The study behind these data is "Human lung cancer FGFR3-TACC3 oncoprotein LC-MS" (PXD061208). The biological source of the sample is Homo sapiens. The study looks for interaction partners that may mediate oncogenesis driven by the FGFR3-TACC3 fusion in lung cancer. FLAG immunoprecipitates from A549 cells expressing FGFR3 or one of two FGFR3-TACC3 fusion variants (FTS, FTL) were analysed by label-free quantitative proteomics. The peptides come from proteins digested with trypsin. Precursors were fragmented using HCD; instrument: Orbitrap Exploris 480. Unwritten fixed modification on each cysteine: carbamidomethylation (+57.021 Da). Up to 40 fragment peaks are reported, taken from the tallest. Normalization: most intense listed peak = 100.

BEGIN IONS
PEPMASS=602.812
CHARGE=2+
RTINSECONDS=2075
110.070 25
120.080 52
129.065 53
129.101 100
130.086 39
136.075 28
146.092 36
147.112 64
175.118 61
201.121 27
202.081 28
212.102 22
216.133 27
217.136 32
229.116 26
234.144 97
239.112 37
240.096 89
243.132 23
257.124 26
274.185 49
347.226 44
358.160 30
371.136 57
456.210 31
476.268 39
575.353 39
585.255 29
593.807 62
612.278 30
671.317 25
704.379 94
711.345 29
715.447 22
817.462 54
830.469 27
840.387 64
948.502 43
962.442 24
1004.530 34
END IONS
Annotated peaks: 147.112 = y(1) +K, 234.144 = y(2) +S, 347.226 = y(3) +I, 476.268 = y(4) +E, 704.379 = y(6) +EV, 817.462 = y(7) +I, 948.502 = y(8) +M, 257.124 = b(2) +QQ, 129.101 = y(1)-18, 130.086 = y(1)-17, 216.133 = y(2)-18, 239.112 = b(2)-18, 240.096 = b(2)-17, 371.136 = b(3)-17, 612.278 = b(5)-18, 711.345 = b(6)-18, 840.387 = b(7)-18, 593.807 = precursor-18(2+), 201.121 = int IS, 229.116 = int EV, 243.132 = int IE, 358.160 = int EVE
Likeliest peptide: QQMIEVEISK - very high, 99%
PTMs: none
Molecular formula: C51H89N13O18S
Cleavages seen: 7 of 9
Neutral mass: 1203.609 Da
Residues the ladder does not order: E5-V6